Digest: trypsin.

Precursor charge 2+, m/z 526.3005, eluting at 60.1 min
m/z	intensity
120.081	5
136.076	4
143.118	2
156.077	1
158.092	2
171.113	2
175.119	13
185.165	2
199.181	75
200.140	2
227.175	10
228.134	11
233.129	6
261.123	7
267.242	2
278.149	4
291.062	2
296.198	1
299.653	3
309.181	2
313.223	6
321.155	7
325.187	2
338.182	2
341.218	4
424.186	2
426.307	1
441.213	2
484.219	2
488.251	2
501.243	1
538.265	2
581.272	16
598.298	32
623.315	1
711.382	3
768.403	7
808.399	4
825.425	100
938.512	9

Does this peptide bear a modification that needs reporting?
None to report.

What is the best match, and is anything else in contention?
LIGGLPYYR
How sure: 0.99

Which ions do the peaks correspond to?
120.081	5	unassigned
136.076	4	immonium Y
143.118	2	IG-CO internal
156.077	1	unassigned
158.092	2	y1-NH3
171.113	2	IG internal
175.119	13	y1
185.165	2	unassigned
199.181	75	a2
200.140	2	unassigned
227.175	10	b2
228.134	11	IGG internal
233.129	6	PY-CO internal
261.123	7	PY internal
267.242	2	unassigned
278.149	4	unassigned
291.062	2	unassigned
296.198	1	unassigned
299.653	3	y4++
309.181	2	unassigned
313.223	6	a4
321.155	7	y2-NH3
325.187	2	GGLP internal
338.182	2	y2
341.218	4	b4
424.186	2	PYY internal
426.307	1	unassigned
441.213	2	unassigned
484.219	2	y3-NH3
488.251	2	unassigned
501.243	1	y3
538.265	2	unassigned
581.272	16	y4-NH3
598.298	32	y4
623.315	1	unassigned
711.382	3	y5
768.403	7	y6
808.399	4	y7-NH3
825.425	100	y7
938.512	9	y8

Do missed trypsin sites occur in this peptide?
No.

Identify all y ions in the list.
y1, y2, y3, y4, y5, y6, y7 and y8.

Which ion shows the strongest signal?
mz=825.425; ion=y7; description=the last 7 residues (GGLPYYR), charge 1+